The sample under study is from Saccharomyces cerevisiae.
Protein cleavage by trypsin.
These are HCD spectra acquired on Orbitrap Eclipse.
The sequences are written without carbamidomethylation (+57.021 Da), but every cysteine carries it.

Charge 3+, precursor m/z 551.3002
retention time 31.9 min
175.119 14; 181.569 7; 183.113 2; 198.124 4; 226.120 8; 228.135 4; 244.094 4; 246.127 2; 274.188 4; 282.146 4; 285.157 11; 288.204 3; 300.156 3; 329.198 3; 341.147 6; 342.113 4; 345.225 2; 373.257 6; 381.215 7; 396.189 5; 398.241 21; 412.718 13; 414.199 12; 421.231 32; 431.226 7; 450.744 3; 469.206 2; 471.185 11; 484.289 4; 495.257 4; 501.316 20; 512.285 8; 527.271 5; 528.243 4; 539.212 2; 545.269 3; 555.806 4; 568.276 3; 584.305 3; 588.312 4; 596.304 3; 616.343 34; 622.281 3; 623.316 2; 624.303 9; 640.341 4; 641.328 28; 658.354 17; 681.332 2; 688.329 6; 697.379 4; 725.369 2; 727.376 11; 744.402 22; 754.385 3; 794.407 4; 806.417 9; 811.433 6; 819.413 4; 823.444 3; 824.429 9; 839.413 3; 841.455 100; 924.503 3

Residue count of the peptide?
Length: 13 residues.

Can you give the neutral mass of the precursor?
1650.879 Da, i.e. (m/z − 1.00728) × 3.

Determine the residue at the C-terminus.
Arginine, written R.

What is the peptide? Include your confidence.
LNK[Acetyl]NEK[Acetyl]PQDQVVR [90%]

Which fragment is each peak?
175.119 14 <y1+>; 181.569 7 <?>; 183.113 2 <?>; 198.124 4 <int. PQ-CO>; 226.120 8 <int. PQ>; 228.135 4 <b2+>; 244.094 4 <int. NE>; 246.127 2 <?>; 274.188 4 <y2+>; 282.146 4 <int. EK[Acetyl]-H2O>; 285.157 11 <int. NK[Acetyl]>; 288.204 3 <?>; 300.156 3 <int. EK[Acetyl]>; 329.198 3 <?>; 341.147 6 <int. PQD>; 342.113 4 <?>; 345.225 2 <?>; 373.257 6 <y3+>; 381.215 7 <b3-NH3+>; 396.189 5 <int. K[Acetyl]NE-H2O>; 398.241 21 <b3+>; 412.718 13 <y7-NH3++>; 414.199 12 <int. K[Acetyl]NE>; 421.231 32 <y7++>; 431.226 7 <?>; 450.744 3 <?>; 469.206 2 <int. PQDQ>; 471.185 11 <?>; 484.289 4 <y4-NH3+>; 495.257 4 <b4-NH3+>; 501.316 20 <y4+>; 512.285 8 <b4+>; 527.271 5 <?>; 528.243 4 <int. NK[Acetyl]NE>; 539.212 2 <?>; 545.269 3 <?>; 555.806 4 <?>; 568.276 3 <int. PQDQV>; 584.305 3 <int. K[Acetyl]NEK[Acetyl]>; 588.312 4 <?>; 596.304 3 <?>; 616.343 34 <y5+>; 622.281 3 <?>; 623.316 2 <b5-H2O+>; 624.303 9 <b5-NH3+>; 640.341 4 <?>; 641.328 28 <b5+>; 658.354 17 <?>; 681.332 2 <?>; 688.329 6 <?>; 697.379 4 <?>; 725.369 2 <?>; 727.376 11 <y6-NH3+>; 744.402 22 <y6+>; 754.385 3 <?>; 794.407 4 <b6-NH3+>; 806.417 9 <?>; 811.433 6 <b6+>; 819.413 4 <?>; 823.444 3 <y7-H2O+>; 824.429 9 <y7-NH3+>; 839.413 3 <?>; 841.455 100 <y7+>; 924.503 3 <?>

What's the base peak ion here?
The m/z 841.455 peak is y7+, meaning the last 7 residues (PQDQVVR), charge 1+.

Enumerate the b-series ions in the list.
b2, b3, b4, b5 and b6.

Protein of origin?
Protein TMA108 (TMA108, P40462), residues 839 to 851.